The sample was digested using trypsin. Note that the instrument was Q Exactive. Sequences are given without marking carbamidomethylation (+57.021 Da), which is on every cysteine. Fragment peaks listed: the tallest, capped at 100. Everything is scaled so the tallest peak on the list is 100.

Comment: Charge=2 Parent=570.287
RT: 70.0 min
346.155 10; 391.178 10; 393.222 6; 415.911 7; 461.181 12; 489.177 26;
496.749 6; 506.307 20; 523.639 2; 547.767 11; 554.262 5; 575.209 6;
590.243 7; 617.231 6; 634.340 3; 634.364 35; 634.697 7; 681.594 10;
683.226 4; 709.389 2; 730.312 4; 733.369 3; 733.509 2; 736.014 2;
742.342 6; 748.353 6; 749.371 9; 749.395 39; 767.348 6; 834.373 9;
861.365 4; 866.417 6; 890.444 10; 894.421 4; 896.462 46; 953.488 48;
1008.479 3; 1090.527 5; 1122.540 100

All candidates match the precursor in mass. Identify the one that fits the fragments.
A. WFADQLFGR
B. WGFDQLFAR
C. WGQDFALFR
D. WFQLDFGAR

B, WGFDQLFAR. Compare the matched b and y ions: 1 for A, 8 for B, 3 for C and 2 for D.

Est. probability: 0.99
Matched peaks: 391.178 = b3; 393.222 = y3; 506.307 = y4; 617.231 = b5-NH3; 634.364 = y5; 730.312 = b6-NH3; 749.395 = y6; 866.417 = a7; 894.421 = b7; 896.462 = y7; 953.488 = y8